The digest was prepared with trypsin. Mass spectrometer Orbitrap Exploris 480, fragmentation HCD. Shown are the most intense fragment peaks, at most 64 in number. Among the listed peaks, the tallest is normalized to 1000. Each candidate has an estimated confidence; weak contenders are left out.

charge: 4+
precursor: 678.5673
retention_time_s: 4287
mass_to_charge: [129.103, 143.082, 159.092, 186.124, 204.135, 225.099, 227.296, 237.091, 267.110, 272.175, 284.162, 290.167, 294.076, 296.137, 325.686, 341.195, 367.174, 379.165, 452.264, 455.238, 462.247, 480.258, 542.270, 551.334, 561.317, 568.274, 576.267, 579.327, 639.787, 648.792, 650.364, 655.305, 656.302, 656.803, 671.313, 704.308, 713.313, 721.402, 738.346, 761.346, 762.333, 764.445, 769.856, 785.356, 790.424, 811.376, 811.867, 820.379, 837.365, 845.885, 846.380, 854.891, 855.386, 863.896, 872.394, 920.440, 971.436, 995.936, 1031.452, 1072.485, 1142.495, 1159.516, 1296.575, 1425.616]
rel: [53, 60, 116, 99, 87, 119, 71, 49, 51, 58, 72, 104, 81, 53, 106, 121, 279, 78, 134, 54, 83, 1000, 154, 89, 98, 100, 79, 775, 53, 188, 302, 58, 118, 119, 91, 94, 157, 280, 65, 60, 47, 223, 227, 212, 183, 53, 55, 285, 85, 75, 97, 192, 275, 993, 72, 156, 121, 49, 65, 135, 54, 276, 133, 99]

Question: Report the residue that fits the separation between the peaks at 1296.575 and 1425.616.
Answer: Difference 129.041, in line with glutamate (E) (residue mass 129.043).

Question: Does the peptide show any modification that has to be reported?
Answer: Yes, the peptide has trioxidation on C9.

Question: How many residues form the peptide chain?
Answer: Its length is 25 residues.

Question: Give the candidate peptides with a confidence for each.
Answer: HSAALVAAC(+47.98)ISTIEHSTWNESNHGK
Confidence in the match: probable

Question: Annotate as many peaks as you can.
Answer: 204.135 y2; 341.195 y3; 455.238 y4; 542.270 y5; 671.313 y6; 785.356 y7; 971.436 y8; 1072.485 y9; 1159.516 y10; 1296.575 y11; 648.792 y11²⁺; 1425.616 y12; 713.313 y12²⁺; 769.856 y13²⁺; 863.896 y15²⁺; 576.267 y15³⁺; 920.440 y16²⁺; 995.936 y17²⁺; 1031.452 y18²⁺; 225.099 b2; 296.137 b3; 367.174 b4; 480.258 b5; 579.327 b6; 290.167 b6²⁺; 650.364 b7; 325.686 b7²⁺; 721.402 b8; 872.394 b9; 129.103 y1-H2O; 186.124 y2-H2O; 1142.495 y10-NH3; 639.787 y11-H2O²⁺; 704.308 y12-H2O²⁺; 761.346 y13-NH3²⁺; 811.867 y14-NH3²⁺; 854.891 y15-H2O²⁺; 855.386 y15-NH3²⁺; 462.247 b5-H2O; 561.317 b6-H2O; 452.264 a5; 551.334 a6; 143.082 int AA; 267.110 int EH; 294.076 int AAC(+47.98); 159.092 immonium W

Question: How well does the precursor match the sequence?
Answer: Against the calculated m/z of 678.5674, the error is -0.2 ppm.

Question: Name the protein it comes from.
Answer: Methylcrotonoyl-CoA carboxylase subunit alpha, mitochondrial (MCCA, Q42523), residues 505 to 529; number of other genes with the same peptide: 2.

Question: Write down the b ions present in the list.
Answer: b2, b3, b4, b5, b6, b7, b8 and b9.

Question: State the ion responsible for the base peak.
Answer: The ion b5 gives the peak at m/z 480.258; it corresponds to the first 5 residues (HSAAL), charge 1+.